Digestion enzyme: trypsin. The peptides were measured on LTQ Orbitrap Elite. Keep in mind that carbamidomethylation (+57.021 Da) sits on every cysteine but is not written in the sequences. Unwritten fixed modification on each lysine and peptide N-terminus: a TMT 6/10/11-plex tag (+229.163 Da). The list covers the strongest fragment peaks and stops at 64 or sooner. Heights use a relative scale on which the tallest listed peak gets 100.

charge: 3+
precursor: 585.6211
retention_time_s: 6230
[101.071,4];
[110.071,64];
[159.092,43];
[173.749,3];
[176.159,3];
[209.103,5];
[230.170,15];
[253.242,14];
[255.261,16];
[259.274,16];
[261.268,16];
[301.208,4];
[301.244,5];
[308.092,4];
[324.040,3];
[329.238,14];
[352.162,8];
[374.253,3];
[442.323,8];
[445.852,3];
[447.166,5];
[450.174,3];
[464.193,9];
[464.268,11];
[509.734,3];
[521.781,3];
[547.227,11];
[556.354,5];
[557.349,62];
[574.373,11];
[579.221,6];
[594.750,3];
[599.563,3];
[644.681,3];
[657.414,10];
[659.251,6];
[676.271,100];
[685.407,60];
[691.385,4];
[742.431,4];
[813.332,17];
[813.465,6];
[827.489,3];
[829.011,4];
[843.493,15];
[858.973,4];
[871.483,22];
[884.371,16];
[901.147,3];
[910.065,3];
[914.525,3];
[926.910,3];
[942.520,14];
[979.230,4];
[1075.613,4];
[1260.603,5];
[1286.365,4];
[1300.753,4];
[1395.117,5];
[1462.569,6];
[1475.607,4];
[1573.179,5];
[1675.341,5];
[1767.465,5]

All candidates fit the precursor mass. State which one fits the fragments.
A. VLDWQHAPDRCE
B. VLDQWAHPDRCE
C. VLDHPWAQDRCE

VLDQWAHPDRCE, listed as B. Counting the matched b and y ions gives 9 for A, 12 for B and 6 for C.

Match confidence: 0.99
Peak assignments:
Imm-Q	101.071
Imm-H	110.071
Imm-W	159.092
internal AH	209.103
cleaved tag	230.170
a1	301.244
y2	308.092
b1	329.238
b2	442.323
y3-NH3	447.166
y3	464.193
b3	557.349
y4	579.221
a4	657.414
y5-NH3	659.251
y5	676.271
b4	685.407
y6	813.332
a5	843.493
b5	871.483
y7	884.371
a6	914.525
b6	942.520